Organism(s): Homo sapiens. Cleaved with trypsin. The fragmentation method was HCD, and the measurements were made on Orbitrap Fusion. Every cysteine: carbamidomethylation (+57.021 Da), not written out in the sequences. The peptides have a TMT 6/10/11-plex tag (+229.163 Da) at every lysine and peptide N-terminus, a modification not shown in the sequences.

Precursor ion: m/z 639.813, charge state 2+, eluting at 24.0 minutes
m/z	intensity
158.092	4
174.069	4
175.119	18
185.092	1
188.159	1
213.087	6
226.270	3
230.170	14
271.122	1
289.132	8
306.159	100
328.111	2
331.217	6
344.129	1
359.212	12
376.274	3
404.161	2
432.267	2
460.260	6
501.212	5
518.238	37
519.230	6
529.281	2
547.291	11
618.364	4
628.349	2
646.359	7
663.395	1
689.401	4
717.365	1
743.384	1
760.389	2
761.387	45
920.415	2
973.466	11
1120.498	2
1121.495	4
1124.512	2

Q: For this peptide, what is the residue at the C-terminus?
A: Arginine, R.

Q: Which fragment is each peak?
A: {"306.16": "y2", "761.39": "b5", "518.24": "y4", "175.12": "y1", "230.17": "intact tag", "359.21": "b1", "547.29": "b3", "973.47": "b7", "289.13": "y2-NH3", "646.36": "b4", "460.26": "b2", "213.09": "DP internal", "331.22": "a1", "501.21": "y4-NH3", "158.09": "y1-NH3", "618.36": "a4", "920.42": "y8", "529.28": "b3-H2O", "432.27": "a2", "328.11": "DPD internal", "404.16": "y3-NH3", "628.35": "b4-H2O", "185.09": "DP-CO internal", "344.13": "PDM internal"}

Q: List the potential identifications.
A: ETSVDPDMR
Probability: 99%